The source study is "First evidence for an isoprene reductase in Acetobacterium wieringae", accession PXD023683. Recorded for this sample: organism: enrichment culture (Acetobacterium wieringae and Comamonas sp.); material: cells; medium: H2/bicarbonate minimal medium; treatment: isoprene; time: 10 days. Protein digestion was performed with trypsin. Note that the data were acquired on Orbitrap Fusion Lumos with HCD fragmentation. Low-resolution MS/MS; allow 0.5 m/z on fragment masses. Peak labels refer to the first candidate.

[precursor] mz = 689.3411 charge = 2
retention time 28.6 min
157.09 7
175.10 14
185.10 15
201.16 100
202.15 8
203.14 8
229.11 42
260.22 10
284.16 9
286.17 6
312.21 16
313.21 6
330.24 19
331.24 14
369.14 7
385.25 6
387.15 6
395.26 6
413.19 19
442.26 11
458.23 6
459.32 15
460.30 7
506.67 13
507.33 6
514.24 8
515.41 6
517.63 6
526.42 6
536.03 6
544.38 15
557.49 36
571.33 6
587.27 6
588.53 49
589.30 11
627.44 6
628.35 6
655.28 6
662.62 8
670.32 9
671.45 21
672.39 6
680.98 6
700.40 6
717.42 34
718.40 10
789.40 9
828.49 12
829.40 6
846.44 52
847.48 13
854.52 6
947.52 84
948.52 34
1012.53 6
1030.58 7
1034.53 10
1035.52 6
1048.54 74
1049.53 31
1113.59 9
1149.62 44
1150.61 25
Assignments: 260.22 [y2+ +IK], 331.24 [y3+ +A], 459.32 [y4+ +Q], 588.53 [y5+ +E], 717.42 [y6+ +E], 846.44 [y7+ +E], 947.52 [y8+ +T], 1048.54 [y9+ +T], 1149.62 [y10+ +T], 229.11 [b2+ +DL], 330.24 [b3+ +T], 442.26 [y4-NH3+], 571.33 [y5-NH3+], 700.40 [y6-NH3+], 828.49 [y7-H2O+], 312.21 [b3-H2O+], 413.19 [b4-H2O+], 514.24 [b5-H2O+], 201.16 [a2+], 718.40 [y6+ isotope], 847.48 [y7+ isotope], 948.52 [y8+ isotope], 1049.53 [y9+ isotope], 1150.61 [y10+ isotope]
Peptide matches:
  DLTTTEEEQAIK (confidence 0.99)
Chemical formula: C57H96N14O25 | Explained intensity: 68% | Cleavages seen: 9 of 11 | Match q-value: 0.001 | Neutral mass: 1376.668 Da | Residues the ladder does not order: D1-L2, I11-K12